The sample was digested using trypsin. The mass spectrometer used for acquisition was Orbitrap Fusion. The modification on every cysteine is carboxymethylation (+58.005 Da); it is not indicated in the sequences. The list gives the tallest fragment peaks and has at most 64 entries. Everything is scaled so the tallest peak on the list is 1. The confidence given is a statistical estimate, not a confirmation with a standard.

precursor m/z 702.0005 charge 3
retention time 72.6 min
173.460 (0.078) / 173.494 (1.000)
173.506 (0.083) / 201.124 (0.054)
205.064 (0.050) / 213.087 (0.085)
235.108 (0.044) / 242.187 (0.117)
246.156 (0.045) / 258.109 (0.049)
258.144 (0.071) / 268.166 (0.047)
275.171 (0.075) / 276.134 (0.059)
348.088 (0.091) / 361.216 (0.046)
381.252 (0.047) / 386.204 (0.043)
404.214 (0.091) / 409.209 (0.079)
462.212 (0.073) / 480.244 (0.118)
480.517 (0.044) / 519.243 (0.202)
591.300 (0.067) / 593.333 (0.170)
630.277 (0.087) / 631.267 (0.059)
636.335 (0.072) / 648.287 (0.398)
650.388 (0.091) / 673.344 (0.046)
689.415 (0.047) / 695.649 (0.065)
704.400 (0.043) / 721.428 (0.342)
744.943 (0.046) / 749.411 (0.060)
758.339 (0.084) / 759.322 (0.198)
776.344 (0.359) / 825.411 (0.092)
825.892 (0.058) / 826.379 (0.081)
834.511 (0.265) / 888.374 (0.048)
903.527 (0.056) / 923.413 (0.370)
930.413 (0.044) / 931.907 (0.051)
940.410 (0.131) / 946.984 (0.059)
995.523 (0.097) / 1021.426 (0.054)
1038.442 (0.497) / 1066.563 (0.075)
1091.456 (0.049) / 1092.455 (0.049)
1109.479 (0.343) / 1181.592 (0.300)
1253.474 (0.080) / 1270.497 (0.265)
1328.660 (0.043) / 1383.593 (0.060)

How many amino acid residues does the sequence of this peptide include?
The peptide is 18 residues long.

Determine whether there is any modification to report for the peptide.
Modifications to report: none.

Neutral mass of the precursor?
That works out to 2102.980 Da: (m/z − 1.00728) × 3.

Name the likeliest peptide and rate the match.
LKPDPVALCADFQEDEQK
Confidence: 99%
Lower-ranked matches: -

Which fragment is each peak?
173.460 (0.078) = n/a / 173.494 (1.000) = n/a
173.506 (0.083) = n/a / 201.124 (0.054) = n/a
205.064 (0.050) = n/a / 213.087 (0.085) = internal PD
235.108 (0.044) = n/a / 242.187 (0.117) = b2
246.156 (0.045) = n/a / 258.109 (0.049) = internal QE
258.144 (0.071) = y2-NH3 / 268.166 (0.047) = internal PVA
275.171 (0.075) = y2 / 276.134 (0.059) = internal FQ
348.088 (0.091) = internal CAD / 361.216 (0.046) = b7 2+
381.252 (0.047) = internal PVAL / 386.204 (0.043) = y3-H2O
404.214 (0.091) = y3 / 409.209 (0.079) = internal PDPV
462.212 (0.073) = y7 2+ / 480.244 (0.118) = internal PDPVA
480.517 (0.044) = n/a / 519.243 (0.202) = y4
591.300 (0.067) = b11 2+ / 593.333 (0.170) = internal PDPVAL
630.277 (0.087) = y5-H2O / 631.267 (0.059) = n/a
636.335 (0.072) = n/a / 648.287 (0.398) = y5
650.388 (0.091) = b6 / 673.344 (0.046) = n/a
689.415 (0.047) = n/a / 695.649 (0.065) = n/a
704.400 (0.043) = b7-NH3 / 721.428 (0.342) = b7
744.943 (0.046) = n/a / 749.411 (0.060) = n/a
758.339 (0.084) = y6-H2O / 759.322 (0.198) = y6-NH3
776.344 (0.359) = y6 / 825.411 (0.092) = n/a
825.892 (0.058) = n/a / 826.379 (0.081) = n/a
834.511 (0.265) = b8 / 888.374 (0.048) = n/a
903.527 (0.056) = n/a / 923.413 (0.370) = y7
930.413 (0.044) = n/a / 931.907 (0.051) = y16 2+
940.410 (0.131) = n/a / 946.984 (0.059) = n/a
995.523 (0.097) = b9 / 1021.426 (0.054) = y8-NH3
1038.442 (0.497) = y8 / 1066.563 (0.075) = b10
1091.456 (0.049) = y9-H2O / 1092.455 (0.049) = y9-NH3
1109.479 (0.343) = y9 / 1181.592 (0.300) = b11
1253.474 (0.080) = y10-NH3 / 1270.497 (0.265) = y10
1328.660 (0.043) = b12 / 1383.593 (0.060) = y11

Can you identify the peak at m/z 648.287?
m/z 648.287 is y5: the last 5 residues (EDEQK), charge 1+.

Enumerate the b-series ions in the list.
b2, b6, b7, b8, b9, b10, b11 and b12.

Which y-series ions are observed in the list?
y2, y3, y4, y5, y6, y7, y8, y9, y10, y11 and y16.

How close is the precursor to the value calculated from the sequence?
That is an error of -1.6 ppm, since the calculated m/z is 702.0016.